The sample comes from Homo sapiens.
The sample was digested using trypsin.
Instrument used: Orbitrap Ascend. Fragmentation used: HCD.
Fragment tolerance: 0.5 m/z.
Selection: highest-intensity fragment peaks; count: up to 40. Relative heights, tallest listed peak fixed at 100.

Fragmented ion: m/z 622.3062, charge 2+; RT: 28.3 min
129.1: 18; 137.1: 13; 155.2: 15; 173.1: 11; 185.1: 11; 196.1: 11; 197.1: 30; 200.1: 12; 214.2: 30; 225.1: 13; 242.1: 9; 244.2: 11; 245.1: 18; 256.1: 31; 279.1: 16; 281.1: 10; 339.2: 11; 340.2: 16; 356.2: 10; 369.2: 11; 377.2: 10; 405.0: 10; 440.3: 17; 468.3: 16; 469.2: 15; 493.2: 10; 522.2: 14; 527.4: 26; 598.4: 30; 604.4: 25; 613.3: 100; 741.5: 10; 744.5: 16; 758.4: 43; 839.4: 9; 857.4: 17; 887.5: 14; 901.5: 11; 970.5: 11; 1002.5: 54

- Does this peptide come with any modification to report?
  Yes. Mods: carbamidomethylation on C5 and a heavy SILAC label on K11.

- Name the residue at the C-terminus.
  Lysine (K).

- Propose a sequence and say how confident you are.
  QLDEC[+57.0215]ASAITK[+8.0142] [0.99]

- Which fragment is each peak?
  137.1 [y1-H2O] | 155.2 [y1] | 214.2 [a2] | 225.1 [b2-NH3] | 242.1 [b2] | 256.1 [y2] | 339.2 [b3-H2O] | 340.2 [b3-NH3] | 369.2 [y3] | 440.3 [y4] | 468.3 [b4-H2O] | 527.4 [y5] | 598.4 [y6] | 613.3 [precursor-H2O²⁺] | 758.4 [y7] | 857.4 [b8-H2O] | 887.5 [y8] | 970.5 [b9-H2O] | 1002.5 [y9]

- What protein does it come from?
  Structural maintenance of chromosomes protein 4 (SMC4, Q9NTJ3), residues 912 to 922.

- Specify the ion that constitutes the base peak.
  m/z 613.3: precursor-H2O²⁺, the whole peptide after loss of water.

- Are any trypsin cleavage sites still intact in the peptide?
  None present.

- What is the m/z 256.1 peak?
  You are looking at y2 at m/z 256.1, which corresponds to the last 2 residues (TK), charge 1+.